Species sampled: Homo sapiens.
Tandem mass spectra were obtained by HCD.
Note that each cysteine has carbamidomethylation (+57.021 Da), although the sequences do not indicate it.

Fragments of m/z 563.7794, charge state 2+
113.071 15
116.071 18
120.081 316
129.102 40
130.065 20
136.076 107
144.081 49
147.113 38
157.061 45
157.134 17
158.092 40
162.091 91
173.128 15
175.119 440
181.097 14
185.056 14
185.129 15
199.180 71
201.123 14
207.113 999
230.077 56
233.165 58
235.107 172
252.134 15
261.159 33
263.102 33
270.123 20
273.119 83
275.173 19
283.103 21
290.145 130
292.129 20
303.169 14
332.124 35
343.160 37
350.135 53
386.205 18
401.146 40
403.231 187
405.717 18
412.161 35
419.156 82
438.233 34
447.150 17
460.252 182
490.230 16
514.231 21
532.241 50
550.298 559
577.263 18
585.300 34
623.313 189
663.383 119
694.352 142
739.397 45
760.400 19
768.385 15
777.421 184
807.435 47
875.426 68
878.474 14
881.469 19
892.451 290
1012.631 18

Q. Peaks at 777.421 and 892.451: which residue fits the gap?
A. Measured gap 115.030 versus residue mass 115.027: a match to aspartate (D).

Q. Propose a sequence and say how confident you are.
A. SFDNLFIDR
Assignment confidence: firm

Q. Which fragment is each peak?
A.
120.081 immonium F
158.092 y1-NH3
175.119 y1
207.113 a2
230.077 internal-DN
233.165 internal-LF-CO
235.107 b2
261.159 internal-LF
263.102 internal-FD
273.119 y2-NH3
290.145 y2
332.124 b3-H2O
343.160 internal-DNL
350.135 b3
386.205 y3-NH3
403.231 y3
447.150 b4-NH3
490.230 internal-FDNL
550.298 y4
577.263 b5
663.383 y5
760.400 y6-NH3
777.421 y6
875.426 y7-NH3
892.451 y7